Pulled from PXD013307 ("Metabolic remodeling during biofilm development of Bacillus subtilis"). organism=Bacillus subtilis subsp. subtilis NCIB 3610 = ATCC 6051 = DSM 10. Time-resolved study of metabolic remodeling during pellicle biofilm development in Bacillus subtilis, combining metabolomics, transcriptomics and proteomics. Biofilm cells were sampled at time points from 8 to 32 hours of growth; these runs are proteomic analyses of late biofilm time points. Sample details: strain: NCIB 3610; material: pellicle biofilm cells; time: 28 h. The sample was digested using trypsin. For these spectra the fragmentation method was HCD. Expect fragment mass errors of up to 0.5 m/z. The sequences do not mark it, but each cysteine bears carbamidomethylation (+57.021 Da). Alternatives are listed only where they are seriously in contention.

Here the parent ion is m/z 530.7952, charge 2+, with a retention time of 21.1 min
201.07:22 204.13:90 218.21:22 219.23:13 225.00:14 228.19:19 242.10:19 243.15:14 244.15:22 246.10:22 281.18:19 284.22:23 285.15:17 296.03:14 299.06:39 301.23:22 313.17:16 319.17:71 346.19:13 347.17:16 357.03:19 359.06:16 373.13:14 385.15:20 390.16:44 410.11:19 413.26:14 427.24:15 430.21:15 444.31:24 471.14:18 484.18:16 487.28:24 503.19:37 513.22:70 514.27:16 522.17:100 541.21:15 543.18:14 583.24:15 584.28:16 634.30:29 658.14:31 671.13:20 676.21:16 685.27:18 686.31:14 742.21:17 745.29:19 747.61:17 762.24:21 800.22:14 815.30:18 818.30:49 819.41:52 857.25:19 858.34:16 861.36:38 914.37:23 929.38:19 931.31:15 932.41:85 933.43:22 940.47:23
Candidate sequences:
1) KAVQMLAN(+0.98)GK (prob. 99%)
Modifications: deamidation on N8
Elemental formula: C45H81N13O14S
Share of listed intensity explained: 43%
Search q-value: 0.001
Protein match: Glycine betaine transport ATP-binding protein OpuAA (opuAA, P46920)
Location: 25-34
Observed mass: 1059.576 Da
Fragment assignments: parent-H2O++ 522.17 | y2+ 204.13 | y9+ 932.41 | y3+ 319.17 | y4+ 390.16 | b3+ 299.06 | y8+ 861.36 | y5+ 503.19 | y6+ 634.30 | b9+ 914.37 | y9+ iso1 933.43 | y7+ 762.24 | b3-H2O+ 281.18 | y7-NH3+ 745.29 | b4-NH3+ 410.11 | b4+ 427.24 | b5-NH3+ 541.21 | y4-NH3+ 373.13